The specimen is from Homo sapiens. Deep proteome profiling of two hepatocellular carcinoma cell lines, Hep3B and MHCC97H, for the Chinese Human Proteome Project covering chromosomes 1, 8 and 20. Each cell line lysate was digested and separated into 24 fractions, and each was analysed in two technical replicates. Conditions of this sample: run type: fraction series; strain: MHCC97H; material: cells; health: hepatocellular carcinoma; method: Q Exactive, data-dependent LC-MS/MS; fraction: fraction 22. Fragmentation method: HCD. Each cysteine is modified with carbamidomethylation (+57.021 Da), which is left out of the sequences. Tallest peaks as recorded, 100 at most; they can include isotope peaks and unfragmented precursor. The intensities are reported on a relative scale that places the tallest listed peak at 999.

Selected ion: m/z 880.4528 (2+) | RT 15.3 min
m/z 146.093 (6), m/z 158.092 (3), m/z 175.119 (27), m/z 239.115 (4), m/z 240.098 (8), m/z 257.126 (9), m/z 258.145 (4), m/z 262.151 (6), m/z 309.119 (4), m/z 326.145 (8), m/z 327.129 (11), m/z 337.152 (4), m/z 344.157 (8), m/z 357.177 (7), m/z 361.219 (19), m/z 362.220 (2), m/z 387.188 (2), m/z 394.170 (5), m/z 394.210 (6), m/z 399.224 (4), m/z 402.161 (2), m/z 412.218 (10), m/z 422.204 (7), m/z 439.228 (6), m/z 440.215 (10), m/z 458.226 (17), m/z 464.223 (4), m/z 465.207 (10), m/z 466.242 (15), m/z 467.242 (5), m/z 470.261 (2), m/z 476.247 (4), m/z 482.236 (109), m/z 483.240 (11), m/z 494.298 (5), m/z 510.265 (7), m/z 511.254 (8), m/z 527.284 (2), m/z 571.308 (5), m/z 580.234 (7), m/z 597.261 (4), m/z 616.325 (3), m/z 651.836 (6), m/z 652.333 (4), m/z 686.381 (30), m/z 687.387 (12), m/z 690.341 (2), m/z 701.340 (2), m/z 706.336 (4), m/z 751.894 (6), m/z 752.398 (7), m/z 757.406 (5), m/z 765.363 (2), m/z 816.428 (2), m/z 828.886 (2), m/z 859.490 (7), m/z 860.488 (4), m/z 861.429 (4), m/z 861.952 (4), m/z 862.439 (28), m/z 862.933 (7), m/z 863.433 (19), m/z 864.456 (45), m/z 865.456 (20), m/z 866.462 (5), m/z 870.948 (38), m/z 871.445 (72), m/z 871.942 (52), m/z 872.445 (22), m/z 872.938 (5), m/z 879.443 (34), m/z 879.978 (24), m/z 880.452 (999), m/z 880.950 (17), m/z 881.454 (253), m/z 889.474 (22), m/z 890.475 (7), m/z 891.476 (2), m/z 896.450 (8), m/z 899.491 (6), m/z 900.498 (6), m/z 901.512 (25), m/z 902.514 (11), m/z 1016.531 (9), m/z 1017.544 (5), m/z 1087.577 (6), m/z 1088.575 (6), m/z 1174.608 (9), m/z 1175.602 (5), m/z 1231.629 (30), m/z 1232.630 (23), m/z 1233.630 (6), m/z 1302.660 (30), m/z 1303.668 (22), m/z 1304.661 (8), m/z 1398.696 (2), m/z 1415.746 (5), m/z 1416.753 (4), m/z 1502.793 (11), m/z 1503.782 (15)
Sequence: QQSIAGSADSKPIDVSR selected as M+1
Chance of being right: 0.90
Calculated monoisotopic mass: 1757.8908 Da
Protein's organism: Homo sapiens
Observed mass: 1758.891 Da (M+1 peak)
Residues the ladder does not order: S10-K11, P12-I13
Peak annotations: precursor-NH3++ at 871.445, precursor-NH3++ M+1 at 871.942, precursor-H2O++ at 870.948, y12 at 1231.629, y13 at 1302.660, y6 at 686.381, y1 at 175.119, y8 at 901.512, y12 M+1 at 1232.630, precursor-NH3++ M+2 at 872.445, y13 M+1 at 1303.668, y3 at 361.219, y6 M+1 at 687.387, y15 at 1502.793, y8 M+1 at 902.514, b3-NH3 at 327.129, b4-NH3 at 440.215, b2 at 257.126, y9 at 1016.531, y11 at 1174.608, y13 M+2 at 1304.661, b2-NH3 at 240.098, b3 at 344.157, b5-NH3 at 511.254, b3-H2O at 326.145, y15++ M+1 at 752.398, b5-H2O at 510.265, b4-H2O at 439.228, y13++ at 651.836, y10 at 1087.577, y12 M+2 at 1233.630, y15++ at 751.894, y2 at 262.151, y10 M+1 at 1088.575, y11 M+1 at 1175.602, y14 at 1415.746, y14 M+1 at 1416.753, y13++ M+1 at 652.333, b2-H2O at 239.115, y4 at 476.247, y12++ at 616.325, y1-NH3 at 158.092, b14 at 1398.696, y3 M+1 at 362.220